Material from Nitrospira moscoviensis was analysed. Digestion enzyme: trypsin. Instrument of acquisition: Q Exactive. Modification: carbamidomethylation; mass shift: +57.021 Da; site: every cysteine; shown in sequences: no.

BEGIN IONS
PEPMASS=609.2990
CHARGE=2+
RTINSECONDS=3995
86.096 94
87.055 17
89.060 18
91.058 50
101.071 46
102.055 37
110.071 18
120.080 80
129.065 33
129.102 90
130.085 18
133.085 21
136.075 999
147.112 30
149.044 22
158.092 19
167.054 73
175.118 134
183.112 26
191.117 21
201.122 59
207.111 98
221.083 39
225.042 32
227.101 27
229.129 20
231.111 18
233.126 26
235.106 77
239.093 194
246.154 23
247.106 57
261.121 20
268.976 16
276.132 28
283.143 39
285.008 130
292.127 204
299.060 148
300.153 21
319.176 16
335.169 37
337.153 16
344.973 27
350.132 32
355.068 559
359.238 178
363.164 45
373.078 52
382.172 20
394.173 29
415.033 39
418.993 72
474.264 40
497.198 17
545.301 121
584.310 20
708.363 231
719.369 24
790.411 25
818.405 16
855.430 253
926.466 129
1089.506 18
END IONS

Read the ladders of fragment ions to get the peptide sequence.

With a charge of 2+, the precursor at m/z 609.2990 amounts to 1216.583 Da as a neutral molecule.

y series from the C-terminal end, starting value H2O + H+ (19.018):
y1 175.118: +156.100 = R
y2 246.154: +71.036 = A
y3 359.238: +113.084 = L/I
y4 474.264: +115.026 = D
y5 545.301: +71.037 = A
y6 708.363: +163.062 = Y
y7 855.430: +147.067 = F
y8 926.466: +71.036 = A
End of the y ladder to MH+: 291.12 = a gap that fits Q + Y (order open)

b fragments, read from the N-terminus, starting with one proton (1.007):
b ion 129.065: +128.058 = a gap that fits Q, or A + G (order open)
b ion 292.127: +163.062 = Y
b ion 363.164: +71.037 = A

Sequence with mass gaps: <gap 128.058>YAFYADLAR. L stands for leucine or isoleucine, which have the same mass.

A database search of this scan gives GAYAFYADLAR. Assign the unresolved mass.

128.058: GA, 128.059 by calculation
Calculated mass 1216.588 Da; observed 1216.583 Da.

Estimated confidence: 99%
Peak annotations: 136.075 = imm Y; 855.430 = y7; 708.363 = y6; 292.127 = b3; 359.238 = y3; 175.118 = y1; 926.466 = y8; 545.301 = y5; 207.111 = AY-CO internal; 86.096 = imm L/I; 120.080 = imm F; 235.106 = AY internal; 101.071 = a2; 363.164 = b4; 474.264 = y4; 335.169 = a4; 129.065 = b2; 350.132 = YAD internal; 246.154 = y2; 300.153 = ADL internal; 382.172 = YAF internal; 229.129 = y2-NH3; 158.092 = y1-NH3; 497.198 = FYAD internal